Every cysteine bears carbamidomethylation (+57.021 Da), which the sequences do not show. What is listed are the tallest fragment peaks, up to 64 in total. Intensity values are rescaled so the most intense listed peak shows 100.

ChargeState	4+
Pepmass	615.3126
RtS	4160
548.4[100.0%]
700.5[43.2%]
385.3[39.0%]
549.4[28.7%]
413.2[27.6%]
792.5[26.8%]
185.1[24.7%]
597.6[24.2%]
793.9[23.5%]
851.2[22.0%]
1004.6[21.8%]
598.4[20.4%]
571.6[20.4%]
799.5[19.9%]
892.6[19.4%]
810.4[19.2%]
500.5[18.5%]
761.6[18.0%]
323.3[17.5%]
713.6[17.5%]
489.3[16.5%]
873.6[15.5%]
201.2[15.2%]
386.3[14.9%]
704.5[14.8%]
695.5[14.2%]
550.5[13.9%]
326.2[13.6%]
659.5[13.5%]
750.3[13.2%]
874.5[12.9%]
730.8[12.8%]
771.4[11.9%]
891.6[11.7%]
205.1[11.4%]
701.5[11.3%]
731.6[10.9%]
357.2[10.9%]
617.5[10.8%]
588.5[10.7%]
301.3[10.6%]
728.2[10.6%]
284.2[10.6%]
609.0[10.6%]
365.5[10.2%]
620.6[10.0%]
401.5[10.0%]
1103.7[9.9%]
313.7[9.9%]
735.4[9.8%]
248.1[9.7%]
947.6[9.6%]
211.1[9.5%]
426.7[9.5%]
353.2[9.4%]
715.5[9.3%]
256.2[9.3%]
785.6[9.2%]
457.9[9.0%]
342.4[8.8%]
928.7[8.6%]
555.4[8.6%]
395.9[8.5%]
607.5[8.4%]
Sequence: RVEYPIDPTM[Oxidation]HVLVGDGSEVTK (secure, 99%)
Chemical formula: C107H172N28O36S | Mass error: +0.1 ppm | Intensity explained: 33% | Bond coverage: 12 of 21 | Protein match: DNA-directed RNA polymerase subunit beta' (rpoC, Q9RVW0) | Protein positions: 359-380 | Protein's organism: Deinococcus radiodurans | Measured neutral mass: 2457.221 Da | Order not fixed by the main ion series: R1-V2, D7-H11, G17-V20, T21-K22
Labelled peaks: 248.1 = y2; 620.6 = y6; 735.4 = y7; 792.5 = y8; 891.6 = y9; 1004.6 = y10; 1103.7 = y11; 851.2 = y16++; 256.2 = b2; 385.3 = b3; 548.4 = b4; 323.3 = b5++; 728.2 = b12++; 873.6 = b7 or y9-H2O; 549.4 = b4 13C

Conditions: Digestion of the proteins employed trypsin. Ion dissociation was performed by HCD. Fragment masses are of low resolution, good to about 0.5 m/z.